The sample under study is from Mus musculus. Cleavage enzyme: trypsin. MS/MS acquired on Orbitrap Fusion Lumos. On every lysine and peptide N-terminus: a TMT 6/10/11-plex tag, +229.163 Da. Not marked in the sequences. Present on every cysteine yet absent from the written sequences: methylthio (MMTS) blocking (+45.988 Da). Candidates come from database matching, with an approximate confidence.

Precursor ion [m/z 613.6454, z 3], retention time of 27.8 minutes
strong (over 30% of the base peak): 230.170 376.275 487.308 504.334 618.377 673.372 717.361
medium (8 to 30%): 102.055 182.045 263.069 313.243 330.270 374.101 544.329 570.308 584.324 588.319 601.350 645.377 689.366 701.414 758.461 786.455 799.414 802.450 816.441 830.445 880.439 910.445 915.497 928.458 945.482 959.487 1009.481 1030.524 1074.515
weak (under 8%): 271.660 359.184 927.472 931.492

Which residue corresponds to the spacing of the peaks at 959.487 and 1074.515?
Here the gap is 115.028, a match for aspartate (D) with its residue mass of 115.027.

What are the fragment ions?
376.275 -> y1 | 880.439 -> y5 | 1009.481 -> y6 | 830.445 -> b2 | 959.487 -> b3 | 1074.515 -> b4 | 802.450 -> a2 | 931.492 -> a3 | 102.055 -> imm(E) | 230.170 -> intact tag

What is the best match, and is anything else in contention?
#1 Y[+79.9663]KEDEEMK | fairly confident

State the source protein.
Chromodomain-helicase-DNA-binding protein 1 (Chd1, P40201), residues 240 to 247.

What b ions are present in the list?
b2, b3 and b4.

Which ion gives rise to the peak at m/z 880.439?
Peak at m/z 880.439, assigned y5: the last 5 residues (DEEMK), charge 1+.